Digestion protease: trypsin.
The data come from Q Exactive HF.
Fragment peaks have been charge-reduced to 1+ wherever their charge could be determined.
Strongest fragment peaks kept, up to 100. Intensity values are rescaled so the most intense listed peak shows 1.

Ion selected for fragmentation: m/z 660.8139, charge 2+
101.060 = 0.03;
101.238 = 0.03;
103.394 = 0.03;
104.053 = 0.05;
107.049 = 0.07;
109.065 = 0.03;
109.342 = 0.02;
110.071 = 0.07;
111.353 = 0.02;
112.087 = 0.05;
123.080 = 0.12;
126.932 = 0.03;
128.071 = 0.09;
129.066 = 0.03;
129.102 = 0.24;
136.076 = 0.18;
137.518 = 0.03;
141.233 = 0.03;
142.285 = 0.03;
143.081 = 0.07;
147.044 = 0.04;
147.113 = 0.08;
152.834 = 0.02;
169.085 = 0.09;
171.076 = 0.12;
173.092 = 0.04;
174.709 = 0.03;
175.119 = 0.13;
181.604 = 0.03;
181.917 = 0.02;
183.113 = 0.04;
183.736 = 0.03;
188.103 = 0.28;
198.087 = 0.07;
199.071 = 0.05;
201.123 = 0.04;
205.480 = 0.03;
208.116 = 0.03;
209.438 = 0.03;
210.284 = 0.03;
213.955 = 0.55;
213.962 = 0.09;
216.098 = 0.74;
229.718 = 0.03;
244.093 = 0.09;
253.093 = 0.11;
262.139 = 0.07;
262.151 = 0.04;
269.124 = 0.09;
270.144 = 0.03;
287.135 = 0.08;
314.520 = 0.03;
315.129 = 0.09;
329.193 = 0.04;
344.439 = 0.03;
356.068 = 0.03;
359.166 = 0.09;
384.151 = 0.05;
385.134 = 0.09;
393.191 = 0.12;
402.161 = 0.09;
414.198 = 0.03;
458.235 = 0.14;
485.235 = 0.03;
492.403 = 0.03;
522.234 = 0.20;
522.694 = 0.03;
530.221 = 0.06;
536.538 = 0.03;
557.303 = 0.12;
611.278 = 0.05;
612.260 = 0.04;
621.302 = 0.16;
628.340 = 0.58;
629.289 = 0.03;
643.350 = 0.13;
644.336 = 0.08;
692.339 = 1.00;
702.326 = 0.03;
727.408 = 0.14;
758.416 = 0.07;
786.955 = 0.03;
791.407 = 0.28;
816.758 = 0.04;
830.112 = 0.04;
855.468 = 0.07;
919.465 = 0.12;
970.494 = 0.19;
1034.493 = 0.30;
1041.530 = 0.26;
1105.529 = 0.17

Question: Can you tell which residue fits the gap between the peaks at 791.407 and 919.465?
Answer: Measured gap 128.058 versus residue mass 128.059: a match to glutamine (Q).

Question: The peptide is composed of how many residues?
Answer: The peptide has 12 residues.

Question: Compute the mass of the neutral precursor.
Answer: 1319.613 Da, from (m/z − 1.00728) × 2.

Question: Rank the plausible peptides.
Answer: NTADQVAVEAM(+15.99)R
Estimated probability: 99%

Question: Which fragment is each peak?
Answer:
mz,ion
175.119,y1
393.191,y3
522.234,y4
621.302,y5
692.339,y6
791.407,y7
919.465,y8
1034.493,y9
1105.529,y10
216.098,b2
287.135,b3
402.161,b4
530.221,b5
629.289,b6
329.193,y3-CH4SO
458.235,y4-CH4SO
557.303,y5-CH4SO
628.340,y6-CH4SO
727.408,y7-CH4SO
855.468,y8-CH4SO
970.494,y9-CH4SO
1041.530,y10-CH4SO
198.087,b2-H2O
199.071,b2-NH3
269.124,b3-H2O
384.151,b4-H2O
385.134,b4-NH3
611.278,b6-H2O
612.260,b6-NH3
188.103,a2
173.092,TA internal
244.093,DQ internal
315.129,ADQ internal
414.198,ADQV internal
104.053,immonium M
112.087,immonium R-NH3